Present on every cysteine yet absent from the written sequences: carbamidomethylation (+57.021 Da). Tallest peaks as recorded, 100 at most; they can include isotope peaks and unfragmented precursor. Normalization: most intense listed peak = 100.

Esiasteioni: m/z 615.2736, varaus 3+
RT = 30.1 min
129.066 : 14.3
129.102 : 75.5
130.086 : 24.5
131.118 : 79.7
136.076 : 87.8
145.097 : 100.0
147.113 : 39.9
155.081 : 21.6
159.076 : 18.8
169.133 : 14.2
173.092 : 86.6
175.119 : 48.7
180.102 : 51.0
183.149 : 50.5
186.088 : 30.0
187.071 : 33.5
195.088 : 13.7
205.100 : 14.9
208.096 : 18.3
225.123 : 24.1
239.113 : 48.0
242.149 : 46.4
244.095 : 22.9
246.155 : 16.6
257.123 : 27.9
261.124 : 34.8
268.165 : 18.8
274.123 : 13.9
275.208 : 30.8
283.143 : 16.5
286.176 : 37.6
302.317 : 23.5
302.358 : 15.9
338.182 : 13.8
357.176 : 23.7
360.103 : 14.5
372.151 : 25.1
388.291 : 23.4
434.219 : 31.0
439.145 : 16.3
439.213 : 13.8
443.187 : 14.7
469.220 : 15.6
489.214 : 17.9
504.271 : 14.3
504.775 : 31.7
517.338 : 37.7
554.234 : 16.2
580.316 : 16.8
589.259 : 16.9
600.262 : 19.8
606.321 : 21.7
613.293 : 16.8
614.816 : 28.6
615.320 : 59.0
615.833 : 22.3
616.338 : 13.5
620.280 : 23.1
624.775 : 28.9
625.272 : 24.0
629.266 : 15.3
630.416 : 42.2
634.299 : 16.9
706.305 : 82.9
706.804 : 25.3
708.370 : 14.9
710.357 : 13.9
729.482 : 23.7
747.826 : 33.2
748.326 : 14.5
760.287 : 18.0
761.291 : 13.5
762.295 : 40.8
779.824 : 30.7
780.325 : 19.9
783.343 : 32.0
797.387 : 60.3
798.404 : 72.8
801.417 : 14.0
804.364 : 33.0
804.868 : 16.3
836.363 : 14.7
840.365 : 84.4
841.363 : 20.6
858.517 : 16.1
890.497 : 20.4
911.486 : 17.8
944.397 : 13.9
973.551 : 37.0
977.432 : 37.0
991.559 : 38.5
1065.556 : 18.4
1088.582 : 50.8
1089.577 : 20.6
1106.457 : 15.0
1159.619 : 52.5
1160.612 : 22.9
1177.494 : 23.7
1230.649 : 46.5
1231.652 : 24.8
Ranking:
1. TALM(ox)YAAEHGYADCVR (99%)
Elemental formula: C78H118N22O26S2; Monoisotopic mass: 1842.8029 Da; Bonds covered: 12 of 15; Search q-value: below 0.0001; Neutral mass: 1842.799 Da
Fragment annotation: 136.076 (Y immonium), 145.097 (a2), 155.081 (b2-H2O), 173.092 (b2), 175.119 (y1), 268.165 (b3-H2O), 286.176 (b3), 434.219 (y3), 489.214 (y8^2), 589.259 (y10^2), 620.280 (y5), 624.775 (y11^2), 625.272 (y11^2 iso1), 706.305 (y12^2), 706.804 (y12^2 iso1), 747.826 (y13-CH4SO^2), 748.326 (y13-CH4SO^2 iso1), 779.824 (y13^2), 780.325 (y13^2 iso1), 783.343 (y6), 804.364 (y14-CH4SO^2), 804.868 (y14-CH4SO^2 iso1), 836.363 (y14^2), 840.365 (y7), 841.363 (y7 iso1), 977.432 (y8), 1106.457 (y9), 1177.494 (y10)
Another precursor seems to contribute: LQDAGQAADDEVIELKK (3+, m/z 614.99): 147.113 (y1), 242.149 (b2), 275.208 (y2), 357.176 (b3), 388.291 (y3), 517.338 (y4), 613.293 (b6), 630.416 (y5), 729.482 (y6), 973.551 (y8), 1088.582 (y9), 1159.619 (y10), 1230.649 (y11)

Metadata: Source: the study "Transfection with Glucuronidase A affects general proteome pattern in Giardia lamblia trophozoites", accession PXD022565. The origin of the sample is Giardia duodenalis assemblage B. Enzyme used for proteolysis: trypsin. The measurements used Q Exactive HF as the mass spectrometer and HCD for fragmentation.